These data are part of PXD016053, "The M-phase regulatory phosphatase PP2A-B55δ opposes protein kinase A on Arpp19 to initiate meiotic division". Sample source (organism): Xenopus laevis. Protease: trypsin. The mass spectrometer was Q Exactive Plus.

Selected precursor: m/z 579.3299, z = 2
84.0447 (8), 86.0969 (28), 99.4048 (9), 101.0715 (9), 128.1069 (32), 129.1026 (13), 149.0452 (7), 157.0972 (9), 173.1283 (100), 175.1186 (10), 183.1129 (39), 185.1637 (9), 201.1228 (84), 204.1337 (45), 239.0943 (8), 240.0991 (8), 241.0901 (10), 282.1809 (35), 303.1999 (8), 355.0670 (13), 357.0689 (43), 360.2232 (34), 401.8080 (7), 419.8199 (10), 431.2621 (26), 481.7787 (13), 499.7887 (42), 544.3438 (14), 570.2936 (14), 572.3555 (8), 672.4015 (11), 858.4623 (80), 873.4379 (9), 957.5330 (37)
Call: VTVGEQLAGVGK
Reliability: very high, 99%
Chemical formula: C50H88N14O17
Calculated monoisotopic mass: 1156.6452 Da
Intensity explained: 70%
Backbone bonds with an ion: 8 of 11
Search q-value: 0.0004
Residues whose order the peaks leave open: V1-T2, G4-E5, G11-K12
Peaks accounted for:
204.1337 → y2
303.1999 → y3
360.2232 → y4
431.2621 → y5
544.3438 → y6
672.4015 → y7
858.4623 → y9
957.5330 → y10
201.1228 → b2
129.1026 → y1-H2O
183.1129 → b2-H2O
282.1809 → b3-H2O
173.1283 → a2
157.0972 → internal VG
84.0447 → immonium E-H2O
86.0969 → immonium L/I
101.0715 → immonium Q